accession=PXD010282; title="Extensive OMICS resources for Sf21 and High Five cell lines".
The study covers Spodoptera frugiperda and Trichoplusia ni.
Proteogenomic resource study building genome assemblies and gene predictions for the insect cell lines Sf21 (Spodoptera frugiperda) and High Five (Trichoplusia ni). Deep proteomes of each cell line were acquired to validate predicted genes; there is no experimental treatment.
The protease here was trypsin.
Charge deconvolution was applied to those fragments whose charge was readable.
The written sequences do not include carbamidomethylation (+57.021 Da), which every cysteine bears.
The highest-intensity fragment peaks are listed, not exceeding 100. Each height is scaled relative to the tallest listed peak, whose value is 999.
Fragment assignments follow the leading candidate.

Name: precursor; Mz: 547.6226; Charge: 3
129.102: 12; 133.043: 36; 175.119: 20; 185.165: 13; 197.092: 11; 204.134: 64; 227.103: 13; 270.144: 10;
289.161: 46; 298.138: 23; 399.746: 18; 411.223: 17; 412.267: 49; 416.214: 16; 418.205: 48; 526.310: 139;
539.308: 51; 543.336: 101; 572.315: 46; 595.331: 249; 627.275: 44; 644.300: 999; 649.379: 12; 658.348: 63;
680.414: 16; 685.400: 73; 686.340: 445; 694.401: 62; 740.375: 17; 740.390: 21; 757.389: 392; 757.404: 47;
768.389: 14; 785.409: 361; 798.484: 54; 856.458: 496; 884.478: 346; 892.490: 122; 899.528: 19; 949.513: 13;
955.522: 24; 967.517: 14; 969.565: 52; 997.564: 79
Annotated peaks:
175.119,y1 +R
289.161,y2 +N
418.205,y3 +E
644.300,y5 +PE
757.389,y6 +L
856.458,y7 +V
955.522,y8 +V
412.267,b4
526.310,b5 +N
686.340,b6 +C
785.409,b7 +V
884.478,b8 +V
997.564,b9 +L
627.275,y5-NH3
768.389,b7-NH3
658.348,a6
969.565,a9
227.103,internal-PE
133.043,immonium C(cam)
Rank 1: RVGVNCVVLPEENR
ID confidence: confident, 99%
Formula: C68H117N23O22S | Monoisotopic mass: 1639.8464 Da | Bond coverage: 9 of 13 | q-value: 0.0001 | Precursor neutral mass: 1639.846 Da